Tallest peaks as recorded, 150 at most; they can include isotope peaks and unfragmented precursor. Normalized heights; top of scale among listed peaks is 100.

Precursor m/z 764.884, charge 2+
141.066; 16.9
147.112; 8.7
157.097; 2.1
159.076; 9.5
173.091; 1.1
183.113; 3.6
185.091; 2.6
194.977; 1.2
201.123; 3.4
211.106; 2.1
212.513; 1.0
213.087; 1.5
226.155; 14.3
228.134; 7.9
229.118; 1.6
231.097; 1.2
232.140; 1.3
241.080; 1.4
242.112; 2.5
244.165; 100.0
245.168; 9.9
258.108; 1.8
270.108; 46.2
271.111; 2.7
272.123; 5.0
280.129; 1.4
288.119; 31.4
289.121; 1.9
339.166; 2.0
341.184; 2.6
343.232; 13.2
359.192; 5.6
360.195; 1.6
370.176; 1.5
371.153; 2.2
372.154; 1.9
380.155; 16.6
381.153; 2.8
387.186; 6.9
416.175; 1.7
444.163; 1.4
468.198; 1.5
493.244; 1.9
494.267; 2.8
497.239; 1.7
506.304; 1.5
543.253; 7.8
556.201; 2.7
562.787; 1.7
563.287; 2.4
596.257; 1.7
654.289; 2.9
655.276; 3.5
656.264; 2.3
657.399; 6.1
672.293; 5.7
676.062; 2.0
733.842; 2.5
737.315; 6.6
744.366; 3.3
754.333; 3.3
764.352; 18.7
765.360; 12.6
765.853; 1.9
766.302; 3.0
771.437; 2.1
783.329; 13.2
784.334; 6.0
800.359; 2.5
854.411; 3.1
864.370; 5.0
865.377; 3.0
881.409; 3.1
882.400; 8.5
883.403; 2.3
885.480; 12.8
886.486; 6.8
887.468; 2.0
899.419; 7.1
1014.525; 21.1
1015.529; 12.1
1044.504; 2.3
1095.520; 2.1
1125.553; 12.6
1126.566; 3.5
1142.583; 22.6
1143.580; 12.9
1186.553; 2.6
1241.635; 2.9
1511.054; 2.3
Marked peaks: 141.066 (b2-H2O); 147.112 (y1); 159.076 (b2); 201.123 (internal-EV-CO); 211.106 (internal-EV-H2O); 213.087 (internal-TE-H2O); 226.155 (y2-H2O); 228.134 (internal-VQ); 229.118 (internal-EV); 231.097 (internal-TE); 244.165 (y2); 245.168 (y2 isotope); 258.108 (internal-QE); 270.108 (b3-H2O); 271.111 (b3-H2O isotope); 288.119 (b3); 289.121 (b3 isotope); 343.232 (y3); 359.192 (a4); 360.195 (a4 isotope); 372.154 (internal-QEN); 387.186 (b4); 497.239 (b5-H2O); 562.787 (y10-H2O++); 563.287 (y10-NH3++); 657.399 (y6); 771.437 (y7); 885.480 (y8); 886.486 (y8 isotope); 1014.525 (y9); 1015.529 (y9 isotope); 1125.553 (y10-NH3); 1126.566 (y10-NH3 isotope); 1142.583 (y10); 1143.580 (y10 isotope); 1186.553 (b11); 1241.635 (y11)
Assignment: GTEVQENNSNLVPK
Certainty: very high
Modifications: none
Chemical formula: C63H105N19O25
Share of listed intensity explained: 67%
Backbone bonds with an ion: 10 of 13
Species: Bdellovibrio bacteriovorus
Residues the ladder does not order: G1-T2, S9-L11

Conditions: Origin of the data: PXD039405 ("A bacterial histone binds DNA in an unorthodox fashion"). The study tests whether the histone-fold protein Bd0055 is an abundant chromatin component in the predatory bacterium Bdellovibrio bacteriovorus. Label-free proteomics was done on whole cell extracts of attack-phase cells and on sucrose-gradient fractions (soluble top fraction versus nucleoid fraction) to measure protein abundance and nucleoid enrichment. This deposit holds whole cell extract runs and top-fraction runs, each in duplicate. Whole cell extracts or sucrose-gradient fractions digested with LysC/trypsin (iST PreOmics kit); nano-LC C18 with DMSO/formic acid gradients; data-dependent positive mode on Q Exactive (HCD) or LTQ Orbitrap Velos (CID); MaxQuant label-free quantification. Proteins were subjected to digestion with trypsin. Fragmentation method: HCD.